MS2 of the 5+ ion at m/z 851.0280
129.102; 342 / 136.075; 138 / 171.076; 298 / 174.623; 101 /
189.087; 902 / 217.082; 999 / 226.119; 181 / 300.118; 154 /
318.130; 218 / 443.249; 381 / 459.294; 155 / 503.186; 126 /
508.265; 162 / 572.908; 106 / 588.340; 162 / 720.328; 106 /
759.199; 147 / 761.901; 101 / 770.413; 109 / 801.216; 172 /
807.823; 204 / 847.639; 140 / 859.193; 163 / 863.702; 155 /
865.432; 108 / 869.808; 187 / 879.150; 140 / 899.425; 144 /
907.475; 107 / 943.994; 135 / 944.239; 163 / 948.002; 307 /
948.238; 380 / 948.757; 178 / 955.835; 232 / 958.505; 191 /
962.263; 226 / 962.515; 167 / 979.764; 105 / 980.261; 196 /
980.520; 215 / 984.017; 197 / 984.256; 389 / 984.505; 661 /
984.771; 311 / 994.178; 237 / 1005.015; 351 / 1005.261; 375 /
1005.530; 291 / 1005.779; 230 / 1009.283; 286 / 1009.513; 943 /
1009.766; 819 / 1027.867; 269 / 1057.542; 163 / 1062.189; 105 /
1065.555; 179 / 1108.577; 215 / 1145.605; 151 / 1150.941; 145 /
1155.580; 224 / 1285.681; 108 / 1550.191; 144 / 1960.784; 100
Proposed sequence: SETSGPQIKELTDEEAERLQLEIDQKKDAENHEAQLK as its M+1 isotope
Assignment confidence: 0.60
Observed mass: 4250.104 Da (M+1 peak)
Labelled peaks: 217.082: b(2), 189.087: a(2), 1005.015: y(17)^2+, 129.102: y(1)-18, 318.130: b(3), 588.340: y(5), 459.294: y(4), 300.118: b(3)-18

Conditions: Species: Homo sapiens. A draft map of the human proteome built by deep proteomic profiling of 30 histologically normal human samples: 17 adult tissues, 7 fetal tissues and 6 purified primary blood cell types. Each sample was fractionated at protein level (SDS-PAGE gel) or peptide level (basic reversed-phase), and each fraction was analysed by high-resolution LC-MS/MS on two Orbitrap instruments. Recorded for this sample: clinical group: histologically normal; time: fetal; material: gut; extract: basic reversed-phase peptide fractionation; method: basic reversed-phase fractionation, LTQ Orbitrap Elite; fraction: 18. Peptides were generated by digestion with trypsin. Peptides were fragmented with HCD.